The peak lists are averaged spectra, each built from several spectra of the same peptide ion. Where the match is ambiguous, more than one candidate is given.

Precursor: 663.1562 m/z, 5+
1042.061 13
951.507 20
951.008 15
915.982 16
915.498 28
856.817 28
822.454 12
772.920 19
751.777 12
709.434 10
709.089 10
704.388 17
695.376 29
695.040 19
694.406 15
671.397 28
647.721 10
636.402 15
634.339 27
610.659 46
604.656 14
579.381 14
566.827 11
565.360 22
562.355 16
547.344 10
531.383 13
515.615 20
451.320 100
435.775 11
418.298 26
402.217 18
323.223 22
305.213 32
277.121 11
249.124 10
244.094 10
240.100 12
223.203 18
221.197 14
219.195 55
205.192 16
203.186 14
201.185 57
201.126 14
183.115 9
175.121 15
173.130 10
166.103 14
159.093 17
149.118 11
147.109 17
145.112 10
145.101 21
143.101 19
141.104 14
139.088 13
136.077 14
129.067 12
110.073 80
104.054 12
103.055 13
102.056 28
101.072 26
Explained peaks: 451.320 (y1 +K[iTRAQ8plex]), 579.381 (y2 +Q), 694.406 (y3 +D), 822.454 (y4 +Q), 951.507 (y5 +E), 418.298 (b1 +[iTRAQ8plex]-L), 531.383 (b2 +I), 435.775 (b5++ +THT), 566.827 (b7++ +FD), 704.388 (b9++ +FQ), 772.920 (b10++ +H), 515.615 (b10+++), 915.498 (b13++ +VAD), 610.659 (b13+++), 951.008 (b14++ +A), 634.339 (b14+++), 562.355 (y2-NH3), 695.376 (b9-H2O++), 1042.061 (b16-H2O++), 173.130 (internal-IS-CO), 183.115 (internal-IS-H2O), 201.126 (internal-IS), 244.094 (internal-QD), 249.124 (internal-TF), 277.121 (internal-FE), 101.072 (Q immonium), 102.056 (E immonium), 110.073 (H immonium), 305.213 (cleaved tag)
ID: [iTRAQ8plex]-LITHTFDFQHVADAISLFEQDQK[iTRAQ8plex]
ID confidence: very strong, 99%
Modified residues: an iTRAQ 8-plex tag on the N-terminus and an iTRAQ 8-plex tag on K23
Formula: C137[13C]14H231N37[15N]2O44
Theoretical neutral mass: 3310.7448 Da
Backbone bonds with an ion: 13 of 22
Source protein: Starvation-sensing protein RspB (rspB, P38105)
Taxon: Escherichia coli
Order not fixed by the main ion series: T3-T5, F6-D7, F8-Q9, V11-D13, I15-F18

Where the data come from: Source organism: Escherichia coli. MS2 fragmentation method: HCD.